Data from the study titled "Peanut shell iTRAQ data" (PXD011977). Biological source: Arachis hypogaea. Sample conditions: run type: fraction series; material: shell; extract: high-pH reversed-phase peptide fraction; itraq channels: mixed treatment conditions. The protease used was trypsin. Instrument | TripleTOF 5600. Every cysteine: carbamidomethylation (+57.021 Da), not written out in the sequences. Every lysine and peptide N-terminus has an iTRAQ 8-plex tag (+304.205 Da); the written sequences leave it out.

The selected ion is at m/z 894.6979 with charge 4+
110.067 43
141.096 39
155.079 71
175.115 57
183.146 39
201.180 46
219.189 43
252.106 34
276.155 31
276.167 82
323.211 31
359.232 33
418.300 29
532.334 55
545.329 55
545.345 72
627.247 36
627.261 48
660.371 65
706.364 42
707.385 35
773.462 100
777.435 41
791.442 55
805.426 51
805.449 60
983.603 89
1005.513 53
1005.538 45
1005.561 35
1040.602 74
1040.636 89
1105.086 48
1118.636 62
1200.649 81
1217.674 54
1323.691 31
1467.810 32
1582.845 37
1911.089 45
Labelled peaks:
545.345	y5
660.371	y6 +D
773.462	y7 +I
983.603	y9 +PL
1040.602	y10 +G
1200.649	y11 +C
706.364	b4
805.426	b5 +V
1005.513	b7 +AE
1217.674	b9 +LV
1467.810	b11 +IH
791.442	b12^2 +N
627.261	internal PGVEED
Best hit: AESNVAELVIHNPGVEEDPACGPLIDSVALR
Certainty: fairly high
PTMs: only the fixed ones | Chemical formula: C147[13C]7H251N42[15N]O52S | Residues the ladder does not order: A1-N4, A6-E7, L8-V9, I10-H11, P13-A20, P23-L24, S27-R31